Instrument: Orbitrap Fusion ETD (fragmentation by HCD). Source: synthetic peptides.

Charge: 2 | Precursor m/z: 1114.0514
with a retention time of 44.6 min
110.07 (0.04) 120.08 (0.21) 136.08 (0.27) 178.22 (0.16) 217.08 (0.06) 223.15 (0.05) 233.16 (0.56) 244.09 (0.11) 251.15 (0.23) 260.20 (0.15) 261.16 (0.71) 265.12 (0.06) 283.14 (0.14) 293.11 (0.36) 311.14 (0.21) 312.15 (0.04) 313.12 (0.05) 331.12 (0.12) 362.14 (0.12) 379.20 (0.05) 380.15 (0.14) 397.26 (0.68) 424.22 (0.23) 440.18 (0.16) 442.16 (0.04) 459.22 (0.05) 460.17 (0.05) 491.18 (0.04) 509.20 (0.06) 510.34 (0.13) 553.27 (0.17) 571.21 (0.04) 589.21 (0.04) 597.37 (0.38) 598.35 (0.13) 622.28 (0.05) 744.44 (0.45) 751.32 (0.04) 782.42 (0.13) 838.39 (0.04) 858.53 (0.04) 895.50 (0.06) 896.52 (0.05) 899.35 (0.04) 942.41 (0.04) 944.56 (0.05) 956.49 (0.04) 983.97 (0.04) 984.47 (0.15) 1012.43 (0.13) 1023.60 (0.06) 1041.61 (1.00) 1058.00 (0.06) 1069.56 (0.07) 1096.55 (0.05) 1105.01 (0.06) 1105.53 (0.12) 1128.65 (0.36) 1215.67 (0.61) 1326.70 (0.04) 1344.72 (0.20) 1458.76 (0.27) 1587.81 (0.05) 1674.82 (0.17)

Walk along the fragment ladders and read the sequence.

The precursor m/z of 1114.0514 at charge 2+ translates to a neutral mass of 2226.088 Da.

y series | from C-terminus | start H2O + H+ (19.018):
y2 260.20: +241.18 = a gap consistent with K + L/I
y3 397.26: +137.06 = H
y4 510.34: +113.08 = L/I
y5 597.37: +87.03 = S
y6 744.44: +147.07 = F
y8 944.56: +200.12 = a gap consistent with L/I + S, or T + V
y9 1041.61: +97.05 = P
y10 1128.65: +87.04 = S
y11 1215.67: +87.02 = S
y12 1344.72: +129.05 = E
y13 1458.76: +114.04 = N
y14 1587.81: +129.05 = E
Step from the last y ion to MH+: 639.29 = residues not identified by this step

For the b series, read from the N-terminus and start from a proton (1.007):
b2 261.16: +260.15 = a gap consistent with F + L/I
b3 424.22: +163.06 = Y
b4 553.27: +129.05 = E
b(n) 1012.43: +459.16 = residues not identified by this step

From b 553.27, y 1587.81 and the neutral mass: 87.02 = S

These steps get as far as <260.15>YESENESSP<200.12>FSLH<241.18>, leaving the gaps open. I and L are not distinguished.

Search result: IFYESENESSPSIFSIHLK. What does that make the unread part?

260.15: IF, 260.152 by calculation
200.12: SI, 200.116 by calculation
241.18: LK, 241.179 by calculation
The peptide's calculated mass is 2226.084 Da.

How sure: high
Labelled peaks: 260.20 (y2); 397.26 (y3); 510.34 (y4); 597.37 (y5); 744.44 (y6); 944.56 (y8); 1041.61 (y9); 1128.65 (y10); 1215.67 (y11); 1344.72 (y12); 1458.76 (y13); 1587.81 (y14); 1674.82 (y15); 983.97 (y17^2); 261.16 (b2); 424.22 (b3); 553.27 (b4); 1012.43 (b8); 1023.60 (y9-H2O); 1326.70 (y12-H2O); 622.28 (b5-H2O); 751.32 (b6-H2O); 233.16 (a2); 1105.53 (precursor-NH3^2); 217.08 (int(ES)); 223.15 (int(IH-CO)); 244.09 (int(EN)); 251.15 (int(IH)); 265.12 (int(YE-CO)); 283.14 (int(FY-CO)); 293.11 (int(YE)); 311.14 (int(FY)); 313.12 (int(SEN-H2O)); 331.12 (int(SEN)); 362.14 (int(YES-H2O)); 380.15 (int(YES)); 440.18 (int(FYE)); 460.17 (int(ESEN)); 110.07 (imm H); 120.08 (imm F); 136.08 (imm Y)